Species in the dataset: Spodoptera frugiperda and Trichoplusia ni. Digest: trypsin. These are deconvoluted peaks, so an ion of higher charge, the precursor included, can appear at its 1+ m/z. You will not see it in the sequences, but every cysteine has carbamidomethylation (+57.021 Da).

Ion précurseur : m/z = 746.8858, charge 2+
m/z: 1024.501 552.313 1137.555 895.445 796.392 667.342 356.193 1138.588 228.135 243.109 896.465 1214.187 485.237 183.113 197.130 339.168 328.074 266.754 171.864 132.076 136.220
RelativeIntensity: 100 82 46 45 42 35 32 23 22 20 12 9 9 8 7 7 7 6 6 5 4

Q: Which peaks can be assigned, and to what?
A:
m/z 228.135: b2
m/z 243.109: int(NQ)
m/z 339.168: b3-17
m/z 356.193: b3
m/z 485.237: int(NQLE)
m/z 552.313: y4
m/z 667.342: y5
m/z 796.392: y6
m/z 895.445: y7
m/z 1024.501: y8

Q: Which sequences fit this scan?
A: INQLEVEN[Deamidated]TYLR
P(correct): 99%

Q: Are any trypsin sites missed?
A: There are none.

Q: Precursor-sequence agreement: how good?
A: From the calculated m/z, 746.8857, an error of +0.1 ppm follows.

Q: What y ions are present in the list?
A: y4, y5, y6, y7 and y8.

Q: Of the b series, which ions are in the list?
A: b2 and b3.